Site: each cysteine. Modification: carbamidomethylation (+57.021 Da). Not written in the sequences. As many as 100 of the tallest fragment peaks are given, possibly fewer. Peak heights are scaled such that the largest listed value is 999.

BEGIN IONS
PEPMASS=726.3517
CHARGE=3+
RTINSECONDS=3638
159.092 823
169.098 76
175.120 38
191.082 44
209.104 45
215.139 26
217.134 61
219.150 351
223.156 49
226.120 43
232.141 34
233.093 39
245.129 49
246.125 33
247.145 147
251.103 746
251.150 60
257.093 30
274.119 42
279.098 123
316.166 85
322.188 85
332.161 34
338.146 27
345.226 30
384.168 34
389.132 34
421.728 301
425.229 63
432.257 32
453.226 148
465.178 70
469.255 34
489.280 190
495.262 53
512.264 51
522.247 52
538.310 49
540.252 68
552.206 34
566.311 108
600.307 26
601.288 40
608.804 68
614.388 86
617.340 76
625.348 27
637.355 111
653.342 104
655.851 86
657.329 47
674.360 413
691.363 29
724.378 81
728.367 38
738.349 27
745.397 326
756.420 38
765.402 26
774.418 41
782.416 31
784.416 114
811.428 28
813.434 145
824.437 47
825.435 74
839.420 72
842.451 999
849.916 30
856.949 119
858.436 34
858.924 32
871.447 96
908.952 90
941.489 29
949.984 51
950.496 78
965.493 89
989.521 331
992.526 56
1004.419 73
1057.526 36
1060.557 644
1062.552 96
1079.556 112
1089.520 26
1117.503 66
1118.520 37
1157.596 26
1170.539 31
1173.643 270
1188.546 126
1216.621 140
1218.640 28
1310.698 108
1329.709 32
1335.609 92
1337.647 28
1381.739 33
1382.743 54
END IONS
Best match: DYWSPFAHIAFPAGQGSIGR
Probability: 0.90
Mods: none | Chemical formula: C102H141N27O27 | Theoretical neutral mass: 2176.0490 Da | Explained intensity: 73% | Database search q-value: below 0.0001 | Neutral mass: 2176.033 Da | Residues whose order the peaks leave open: D1-Y2, P5-F6
Labelled peaks:
- y9, 842.451
- imm W, 159.092
- a2, 251.103
- y11, 1060.557
- y7, 674.360
- y10, 989.521
- y8, 745.397
- y9(2+), 421.728
- y12, 1173.643
- y5, 489.280
- internal PFAH, 453.226
- y16(2+), 813.434
- b10, 1188.546
- b2, 279.098
- y17(2+), 856.949
- y13, 1310.698
- internal PFAHI, 566.311
- b11, 1335.609
- y13(2+), 655.851
- internal AHI, 322.188
- internal PFA, 316.166
- y6, 617.340
- internal PA, 169.098
- y9-NH3, 825.435
- b8, 1004.419
- b3, 465.178
- b9, 1117.503
- internal PF-CO, 217.134
- internal HI, 251.150
- y14 isotope, 1382.743
- y10(2+), 495.262
- y18(2+), 949.984
- internal PF, 245.129
- internal HI-CO, 223.156
- y7-NH3, 657.329
- y9-H2O, 824.437
- internal AH, 209.104
- internal PAG, 226.120
- internal WS, 274.119
- y8-NH3, 728.367
- y1, 175.120
- internal FAHI, 469.255
- internal SPF, 332.161
- b4, 552.206
- y2, 232.141
- y14, 1381.739
- internal WS-CO, 246.125
- y4, 432.257
- b10-H2O, 1170.539
- y3, 345.226
- y14(2+), 691.363
- y18-NH3(2+), 941.489
- y6-NH3, 600.307
- a9, 1089.520

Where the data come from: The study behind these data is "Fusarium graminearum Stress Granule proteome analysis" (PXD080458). The sample derives from Fusarium graminearum. Sample details: extract: stress granule-enriched fraction. The protease here was trypsin. Data were collected on Q Exactive.